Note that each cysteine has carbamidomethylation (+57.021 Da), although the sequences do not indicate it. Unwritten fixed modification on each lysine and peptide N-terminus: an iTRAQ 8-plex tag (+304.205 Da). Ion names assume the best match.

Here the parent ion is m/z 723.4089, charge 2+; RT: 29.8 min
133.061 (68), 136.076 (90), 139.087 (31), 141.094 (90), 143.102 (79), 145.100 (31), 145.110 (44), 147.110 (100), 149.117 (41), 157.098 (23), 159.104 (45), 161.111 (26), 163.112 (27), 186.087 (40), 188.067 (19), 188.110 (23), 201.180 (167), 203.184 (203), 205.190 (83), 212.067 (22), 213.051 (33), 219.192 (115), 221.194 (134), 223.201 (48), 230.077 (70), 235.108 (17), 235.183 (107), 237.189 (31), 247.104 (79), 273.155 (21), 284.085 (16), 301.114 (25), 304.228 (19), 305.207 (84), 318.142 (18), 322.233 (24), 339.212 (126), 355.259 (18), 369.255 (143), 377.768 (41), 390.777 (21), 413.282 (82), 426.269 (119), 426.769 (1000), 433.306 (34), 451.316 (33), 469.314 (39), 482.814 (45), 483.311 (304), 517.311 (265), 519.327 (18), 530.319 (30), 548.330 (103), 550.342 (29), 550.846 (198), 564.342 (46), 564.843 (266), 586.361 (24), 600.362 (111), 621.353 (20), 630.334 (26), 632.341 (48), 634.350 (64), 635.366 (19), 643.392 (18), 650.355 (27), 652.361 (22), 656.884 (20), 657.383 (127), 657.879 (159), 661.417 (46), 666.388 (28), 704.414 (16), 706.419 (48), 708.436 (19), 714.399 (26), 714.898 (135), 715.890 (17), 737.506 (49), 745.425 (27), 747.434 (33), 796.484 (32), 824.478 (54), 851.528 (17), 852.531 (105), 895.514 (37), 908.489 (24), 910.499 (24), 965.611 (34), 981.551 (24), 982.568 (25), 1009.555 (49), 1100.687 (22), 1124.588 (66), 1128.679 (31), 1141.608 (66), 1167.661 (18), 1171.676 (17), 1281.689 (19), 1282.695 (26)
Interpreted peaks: 133.061 is y1; 136.076 is imm. Y; 230.077 is y2-NH3; 247.104 is y2; 301.114 is y3-NH3; 318.142 is y3; 564.843 is b4^2; 600.362 is b5^2; 657.383 is b6^2; 657.879 is b6^2 M+1; 714.399 is p-H2O^2; 714.898 is p-NH3^2; 737.506 is b1; 852.531 is b2; 965.611 is b3; 1100.687 is a4; 1128.679 is b4
Suggested sequence: KDLYANN (0.98)
Theoretical neutral mass: 1444.8136 Da
Error: -7.1 ppm
Matched intensity: 21%
Bonds covered: 6 of 6
Observed mass: 1444.803 Da
Peptide ends: one end was not made by the enzyme
Order not shown by the fragments: none

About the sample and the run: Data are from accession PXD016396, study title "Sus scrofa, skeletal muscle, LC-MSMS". Derived from Sus scrofa domesticus. Sample details: run type: fraction series; strain: Duroc x Landrace x Large White crossbred; material: longissimus dorsi skeletal muscle; multiplexed diets: control (1.31% lysine), lysine deficiency (0.83% lysine), lysine rescue, pooled reference; fraction: 10. The digest was prepared with trypsin. Acquisition details: instrument Orbitrap Fusion, fragmentation HCD.